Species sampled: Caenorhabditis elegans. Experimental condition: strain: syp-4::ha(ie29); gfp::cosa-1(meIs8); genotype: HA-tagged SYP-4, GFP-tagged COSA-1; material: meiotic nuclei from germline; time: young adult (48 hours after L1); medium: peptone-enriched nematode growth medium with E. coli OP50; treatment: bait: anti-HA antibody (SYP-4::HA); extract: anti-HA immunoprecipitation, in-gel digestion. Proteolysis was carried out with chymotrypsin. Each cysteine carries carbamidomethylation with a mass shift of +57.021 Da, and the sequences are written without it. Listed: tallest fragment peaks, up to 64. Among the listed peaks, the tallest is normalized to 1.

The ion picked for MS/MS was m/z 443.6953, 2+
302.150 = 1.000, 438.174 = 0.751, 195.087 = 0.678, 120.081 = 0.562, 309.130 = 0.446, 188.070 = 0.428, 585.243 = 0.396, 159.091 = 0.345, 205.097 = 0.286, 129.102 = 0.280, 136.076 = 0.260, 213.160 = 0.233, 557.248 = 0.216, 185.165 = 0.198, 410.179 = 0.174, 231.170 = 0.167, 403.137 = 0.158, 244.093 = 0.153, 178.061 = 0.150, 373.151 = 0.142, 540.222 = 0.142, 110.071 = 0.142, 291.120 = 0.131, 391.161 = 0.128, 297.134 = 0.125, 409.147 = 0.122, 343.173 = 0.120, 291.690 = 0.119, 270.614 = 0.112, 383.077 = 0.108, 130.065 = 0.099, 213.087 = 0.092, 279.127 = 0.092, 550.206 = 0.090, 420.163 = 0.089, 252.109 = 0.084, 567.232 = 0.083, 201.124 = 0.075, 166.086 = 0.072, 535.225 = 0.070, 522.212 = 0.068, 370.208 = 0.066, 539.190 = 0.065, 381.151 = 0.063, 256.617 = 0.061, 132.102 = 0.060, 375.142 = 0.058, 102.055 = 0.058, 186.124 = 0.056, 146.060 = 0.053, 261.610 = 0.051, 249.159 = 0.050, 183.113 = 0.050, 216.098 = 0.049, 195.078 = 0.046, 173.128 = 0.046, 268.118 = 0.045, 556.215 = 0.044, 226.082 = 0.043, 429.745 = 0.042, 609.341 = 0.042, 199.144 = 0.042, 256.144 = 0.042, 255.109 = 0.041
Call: GHNEFPW
Match confidence: 0.98
Theoretical neutral mass: 885.3770 Da
Precursor mass error: -1.0 ppm
Cleavages seen: 5 of 6
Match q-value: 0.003
From protein: Probable S-adenosylmethionine synthase 3 (sams-3, P50305)
Location: 369-375
Observed mass: 885.376 Da
Assignments: 205.097 = y1, 302.150 = y2, 195.087 = b2, 309.130 = b3, 438.174 = b4, 585.243 = b5, 291.120 = b3-18, 420.163 = b4-18, 567.232 = b5-18, 410.179 = a4, 557.248 = a5, 216.098 = internal-NE-28, 226.082 = internal-NE-18, 244.093 = internal-NE, 252.109 = internal-HN, 373.151 = internal-NEF-18, 381.151 = internal-HNE, 391.161 = internal-NEF, 102.055 = imm E, 110.071 = imm H, 120.081 = imm F, 159.091 = imm W